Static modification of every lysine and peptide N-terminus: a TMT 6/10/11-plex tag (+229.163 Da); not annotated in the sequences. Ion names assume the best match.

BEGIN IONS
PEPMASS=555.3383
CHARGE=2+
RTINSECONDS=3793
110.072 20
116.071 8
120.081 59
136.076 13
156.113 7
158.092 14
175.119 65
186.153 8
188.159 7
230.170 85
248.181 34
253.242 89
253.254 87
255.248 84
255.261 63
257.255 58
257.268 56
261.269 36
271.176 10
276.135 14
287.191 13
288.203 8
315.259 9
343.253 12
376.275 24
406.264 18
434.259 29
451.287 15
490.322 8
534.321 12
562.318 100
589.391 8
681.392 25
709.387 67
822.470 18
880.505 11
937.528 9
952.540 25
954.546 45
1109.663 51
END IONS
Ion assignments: 175.119 [y(1)], 288.203 [y(2)], 287.191 [b(1)], 434.259 [b(2)], 562.318 [b(3)], 709.387 [b(4)], 822.470 [b(5)], 158.092 [y(1)-NH3], 271.176 [y(2)-NH3], 406.264 [a(2)], 534.321 [a(3)], 681.392 [a(4)], 1109.663 [prec], 120.081 [F immonium], 230.170 [tag ion]
Putative peptide: GFQFLLR, probability 0.99
Mass error: +2.2 ppm
Neutral mass: 1108.662 Da
Residues whose order the peaks leave open: none

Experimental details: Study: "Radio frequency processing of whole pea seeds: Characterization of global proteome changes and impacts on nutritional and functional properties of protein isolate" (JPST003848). Source organism: Lathyrus oleraceus subsp. oleraceus. Protein isolate from pea seeds, TMT labelling, fractionation into 8 fractions per plex, LC-MS/MS on Q Exactive. Recorded for this sample: material: seed protein isolate. For digestion, trypsin was used. These spectra were measured on Q Exactive.